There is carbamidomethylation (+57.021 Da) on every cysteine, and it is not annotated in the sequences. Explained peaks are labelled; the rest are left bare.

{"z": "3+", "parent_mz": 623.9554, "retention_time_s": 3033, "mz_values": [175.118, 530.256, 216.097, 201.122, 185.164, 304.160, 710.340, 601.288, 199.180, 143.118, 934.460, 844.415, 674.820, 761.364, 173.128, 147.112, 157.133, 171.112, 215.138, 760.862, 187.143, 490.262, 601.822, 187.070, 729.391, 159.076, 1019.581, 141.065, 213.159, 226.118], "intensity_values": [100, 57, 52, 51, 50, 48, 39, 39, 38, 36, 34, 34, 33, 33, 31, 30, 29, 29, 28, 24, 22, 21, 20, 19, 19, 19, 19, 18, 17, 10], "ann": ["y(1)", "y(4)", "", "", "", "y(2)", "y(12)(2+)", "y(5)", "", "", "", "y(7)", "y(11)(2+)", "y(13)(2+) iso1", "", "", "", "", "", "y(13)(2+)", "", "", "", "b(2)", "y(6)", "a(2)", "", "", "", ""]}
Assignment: ADYTAFEN[Deamidated]IDKAPEER
Conf.: strong
PTMs: deamidation on N8; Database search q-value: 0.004; Observed mass: 1868.844 Da

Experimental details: Ancient human dental calculus from Bronze and Iron Age burials was analysed by shotgun proteomics to detect dietary (dairy) proteins and their animal sources over time. Samples span the Early Bronze Age to the Late Iron Age, and some individuals were extracted twice with different protocols. Proteins were proteolysed with trypsin. The instrument was Q Exactive HF.